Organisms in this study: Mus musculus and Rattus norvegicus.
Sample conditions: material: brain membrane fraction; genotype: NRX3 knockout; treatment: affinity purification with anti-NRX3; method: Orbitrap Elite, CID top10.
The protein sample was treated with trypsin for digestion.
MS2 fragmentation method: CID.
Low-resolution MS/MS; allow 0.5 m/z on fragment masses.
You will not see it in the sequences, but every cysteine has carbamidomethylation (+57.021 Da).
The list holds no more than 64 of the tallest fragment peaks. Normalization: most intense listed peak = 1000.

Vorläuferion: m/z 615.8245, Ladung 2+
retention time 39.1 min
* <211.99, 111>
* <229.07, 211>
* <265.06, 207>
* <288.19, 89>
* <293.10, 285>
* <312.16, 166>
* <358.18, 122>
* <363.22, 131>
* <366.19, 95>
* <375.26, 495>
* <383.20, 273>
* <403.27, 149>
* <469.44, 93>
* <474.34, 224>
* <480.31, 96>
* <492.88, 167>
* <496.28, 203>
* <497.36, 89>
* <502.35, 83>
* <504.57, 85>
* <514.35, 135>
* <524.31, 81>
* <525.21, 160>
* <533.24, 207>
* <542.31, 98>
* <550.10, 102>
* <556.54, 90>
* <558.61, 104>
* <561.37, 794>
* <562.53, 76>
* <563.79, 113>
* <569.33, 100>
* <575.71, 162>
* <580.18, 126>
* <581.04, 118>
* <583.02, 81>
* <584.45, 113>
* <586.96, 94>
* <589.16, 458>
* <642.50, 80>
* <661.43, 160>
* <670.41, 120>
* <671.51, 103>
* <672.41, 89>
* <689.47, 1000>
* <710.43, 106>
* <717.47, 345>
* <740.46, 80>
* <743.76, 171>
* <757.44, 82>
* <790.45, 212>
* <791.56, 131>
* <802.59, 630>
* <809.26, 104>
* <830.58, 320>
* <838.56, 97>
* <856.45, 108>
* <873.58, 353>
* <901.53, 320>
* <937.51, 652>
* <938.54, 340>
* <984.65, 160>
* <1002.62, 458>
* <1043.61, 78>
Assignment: NNT(fo)ALQSVSLR (0.80)
Annotation:
229.07  b2
288.19  y2
358.18  b3
375.26  y3
474.34  y4
514.35  a5
524.31  b5-H2O
542.31  b5
561.37  y5
562.53  y5 iso1
670.41  b6
689.47  y6
740.46  b7-NH3
757.44  b7
802.59  y7
856.45  b8
873.58  y8
1002.62  y9